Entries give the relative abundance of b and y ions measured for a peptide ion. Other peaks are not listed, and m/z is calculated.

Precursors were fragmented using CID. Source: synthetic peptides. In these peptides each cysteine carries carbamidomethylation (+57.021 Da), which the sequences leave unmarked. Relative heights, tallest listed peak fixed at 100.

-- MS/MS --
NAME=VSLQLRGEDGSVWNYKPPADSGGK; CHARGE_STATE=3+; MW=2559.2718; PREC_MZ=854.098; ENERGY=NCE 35
Peak m/z | I | assignment
348.188 | 11 | y4+
349.221 | 2 | b6++
364.682 | 1 | y8++
428.250 | 2 | b4+
428.730 | 2 | y9++
442.253 | 1 | b8++
463.215 | 2 | y5+
499.767 | 2 | b9++
510.261 | 3 | y10++
534.252 | 2 | y6+
541.334 | 2 | b5+
567.283 | 4 | y11++
571.794 | 3 | b11++
621.328 | 2 | b12++
631.305 | 9 | y7+
660.323 | 12 | y12++
697.436 | 8 | b6+
709.857 | 14 | y13++
714.367 | 6 | b13++
728.357 | 100 | y8+
753.373 | 5 | y14++
754.457 | 6 | b7+
771.389 | 13 | b14++
781.884 | 33 | y15++
839.397 | 12 | y16++
883.500 | 7 | b8+
903.918 | 2 | y17++
916.968 | 4 | b16++
932.429 | 4 | y18++
965.495 | 6 | b17++
998.527 | 26 | b9+
1010.480 | 3 | y19++
1014.021 | 4 | b18++
1019.516 | 10 | y10+
1049.539 | 7 | b19++
1055.548 | 4 | b10+
1067.022 | 3 | y20++
1107.053 | 41 | b20++
1131.051 | 3 | y21++
1133.559 | 10 | y11+
1142.580 | 11 | b11+
1150.569 | 4 | b21++
1179.080 | 2 | b22++
1187.593 | 2 | y22++
1207.590 | 4 | b23++
1241.648 | 28 | b12+
1319.638 | 3 | y12+
1427.728 | 7 | b13+
1541.771 | 4 | b14+
1704.834 | 4 | b15+
1832.929 | 2 | b16+

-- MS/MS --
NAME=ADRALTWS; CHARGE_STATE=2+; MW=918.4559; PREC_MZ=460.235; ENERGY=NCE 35
Peak m/z | I | assignment
292.129 | 9 | y2+
343.172 | 2 | b3+
393.177 | 11 | y3+
407.714 | 100 | b7++
527.294 | 11 | b5+
628.341 | 20 | b6+
814.421 | 18 | b7+

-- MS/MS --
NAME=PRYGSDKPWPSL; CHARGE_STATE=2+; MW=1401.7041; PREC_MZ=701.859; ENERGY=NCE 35
Peak m/z | I | assignment
219.134 | 6 | y2+
254.161 | 7 | b2+
316.187 | 60 | y3+
402.704 | 1 | b7++
417.224 | 1 | b3+
451.230 | 2 | b8++
474.246 | 4 | b4+
502.266 | 8 | y4+
544.270 | 19 | b9++
561.278 | 2 | b5+
592.796 | 15 | b10++
599.319 | 14 | y5+
636.312 | 46 | b11++
653.333 | 2 | y11++
676.305 | 61 | b6+
727.414 | 22 | y6+
804.400 | 50 | b7+
842.441 | 1 | y7+
901.453 | 8 | b8+
986.494 | 2 | y9+
1087.532 | 100 | b9+
1149.557 | 5 | y10+
1271.617 | 2 | b11+

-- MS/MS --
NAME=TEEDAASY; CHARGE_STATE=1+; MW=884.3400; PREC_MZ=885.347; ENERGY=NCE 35
Peak m/z | I | assignment
340.150 | 1 | y3+
360.140 | 8 | b3+
411.187 | 4 | y4+
475.167 | 13 | b4+
526.214 | 6 | y5+
546.204 | 26 | b5+
617.241 | 100 | b6+
655.257 | 10 | y6+
704.273 | 90 | b7+

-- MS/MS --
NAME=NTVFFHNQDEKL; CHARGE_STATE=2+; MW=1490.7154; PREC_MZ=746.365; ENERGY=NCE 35
Peak m/z | I | assignment
260.197 | 13 | y2+
315.166 | 13 | b3+
389.239 | 33 | y3+
462.235 | 7 | b4+
504.266 | 13 | y4+
552.249 | 13 | b9++
589.285 | 20 | y9++
616.770 | 7 | b10++
632.325 | 13 | y5+
638.820 | 80 | y10++
680.818 | 47 | b11++
689.344 | 53 | y11++
860.405 | 13 | b7+
883.427 | 53 | y7+
988.464 | 20 | b8+
1030.495 | 60 | y8+
1103.490 | 100 | b9+
1177.564 | 67 | y9+
1232.533 | 87 | b10+
1276.632 | 13 | y10+

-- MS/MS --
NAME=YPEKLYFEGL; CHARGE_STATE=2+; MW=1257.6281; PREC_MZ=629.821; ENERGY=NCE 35
Peak m/z | I | assignment
189.123 | 6 | y2+
261.123 | 8 | b2+
316.176 | 5 | b5++
318.166 | 6 | y3+
390.166 | 7 | b3+
397.708 | 1 | b6++
435.242 | 2 | y7++
465.234 | 21 | y4+
471.242 | 4 | b7++
499.763 | 18 | y8++
518.261 | 10 | b4+
535.763 | 45 | b8++
548.290 | 100 | y9++
564.274 | 63 | b9++
741.382 | 4 | y6+
794.408 | 32 | b6+
869.477 | 14 | y7+
941.477 | 21 | b7+
998.519 | 37 | y8+
1070.519 | 27 | b8+
1095.572 | 13 | y9+
1127.541 | 6 | b9+

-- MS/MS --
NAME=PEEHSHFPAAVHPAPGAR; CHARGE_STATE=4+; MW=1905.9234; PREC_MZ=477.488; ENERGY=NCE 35
Peak m/z | I | assignment
175.119 | 2 | y1+
200.619 | 2 | y4++
227.103 | 4 | b2+
239.770 | 2 | b6+++
284.664 | 19 | y6++
303.178 | 2 | y3+
344.823 | 5 | b9+++
348.530 | 18 | y11+++
353.193 | 5 | y7++
356.145 | 3 | b3+
359.151 | 11 | b6++
397.552 | 10 | y12+++
400.230 | 41 | y4+
401.524 | 7 | b11+++
402.727 | 1 | y8++
432.685 | 43 | b7++
438.246 | 5 | y9++
443.239 | 5 | y13+++
447.211 | 30 | b12+++
471.267 | 20 | y5+
472.249 | 2 | y14+++
493.204 | 3 | b4+
503.241 | 24 | b14+++
516.730 | 1 | b9++
517.936 | 6 | y15+++
522.291 | 100 | y11++
535.592 | 1 | b15+++
552.249 | 12 | b10++
560.950 | 14 | y16+++
568.320 | 36 | y6+
580.236 | 3 | b5+
595.825 | 18 | y12++
601.783 | 21 | b11++
603.964 | 13 | y17+++
670.313 | 23 | b12++
705.379 | 5 | y7+
707.871 | 2 | y14++
717.295 | 8 | b6+
718.839 | 3 | b13++
864.363 | 4 | b7+
1202.559 | 3 | b11+

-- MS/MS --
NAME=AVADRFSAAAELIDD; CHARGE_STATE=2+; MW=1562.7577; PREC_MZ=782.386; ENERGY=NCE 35
Peak m/z | I | assignment
249.072 | 3 | y2+
357.177 | 2 | b4+
362.156 | 7 | y3+
475.240 | 13 | y4+
480.749 | 4 | b10++
513.278 | 4 | b5+
545.270 | 24 | b11++
601.812 | 100 | b12++
604.282 | 21 | y5+
658.354 | 41 | b13++
660.346 | 10 | b6+
675.320 | 14 | y6+
697.333 | 7 | y13++
715.867 | 46 | b14++
746.357 | 19 | y7+
747.378 | 17 | b7+
817.394 | 7 | y8+
818.416 | 21 | b8+
889.453 | 24 | b9+
904.426 | 5 | y9+
960.490 | 43 | b10+
1051.494 | 2 | y10+
1089.532 | 44 | b11+
1202.616 | 38 | b12+
1207.595 | 1 | y11+
1315.700 | 4 | b13+
1322.622 | 2 | y12+